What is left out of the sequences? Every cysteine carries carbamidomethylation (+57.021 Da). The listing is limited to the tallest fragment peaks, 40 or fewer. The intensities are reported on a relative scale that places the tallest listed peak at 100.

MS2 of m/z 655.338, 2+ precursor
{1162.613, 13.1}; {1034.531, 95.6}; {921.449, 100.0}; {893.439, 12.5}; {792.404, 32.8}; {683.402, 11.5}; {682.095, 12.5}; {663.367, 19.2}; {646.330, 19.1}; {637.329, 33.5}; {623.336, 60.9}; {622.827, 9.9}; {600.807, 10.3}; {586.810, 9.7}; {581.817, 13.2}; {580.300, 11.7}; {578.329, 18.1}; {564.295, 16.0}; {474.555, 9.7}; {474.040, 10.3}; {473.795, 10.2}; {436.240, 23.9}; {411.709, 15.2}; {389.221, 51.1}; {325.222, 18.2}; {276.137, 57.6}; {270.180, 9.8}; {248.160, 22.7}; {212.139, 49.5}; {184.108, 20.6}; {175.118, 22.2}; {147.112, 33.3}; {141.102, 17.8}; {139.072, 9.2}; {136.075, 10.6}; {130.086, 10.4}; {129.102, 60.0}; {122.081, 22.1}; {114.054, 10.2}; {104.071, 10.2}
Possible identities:
1) M(ox)KIEEVQSTTK (confident)
Formula: C54H96N14O21S
Calculated mass: 1308.6595 Da
Matched intensity: 68%
Backbone bonds with an ion: 9 of 10
Organism: Marchantia polymorpha
Measured neutral mass: 1308.661 Da
Order not fixed by the main ion series: S8-T9
Peak assignments: y1 (147.112) | y2 (248.160) | y4 (436.240) | y5 (564.295) | y6 (663.367) | y7 (792.404) | y8 (921.449) | y9 (1034.531) | y10²⁺ (581.817) | b2 (276.137) | b3 (389.221) | y1-H2O (129.102) | y1-NH3 (130.086) | b2-CH4SO (212.139) | b3-CH4SO (325.222) | parent-CH4SO²⁺ (623.336) | parent-H2O²⁺ (646.330)

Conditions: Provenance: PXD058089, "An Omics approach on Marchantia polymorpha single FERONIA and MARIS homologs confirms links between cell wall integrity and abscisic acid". The sample material stems from Marchantia polymorpha. Sample conditions: run type: fraction series; material: thallus with rhizoids; pooled conditions: Tak-1, Tak-2, Mpfer-1, Mpmri-1; extract: strong cation exchange fractionation; fraction: SCX fraction 6. Protease for the digest: trypsin. Data were collected with HCD fragmentation on Q Exactive Plus.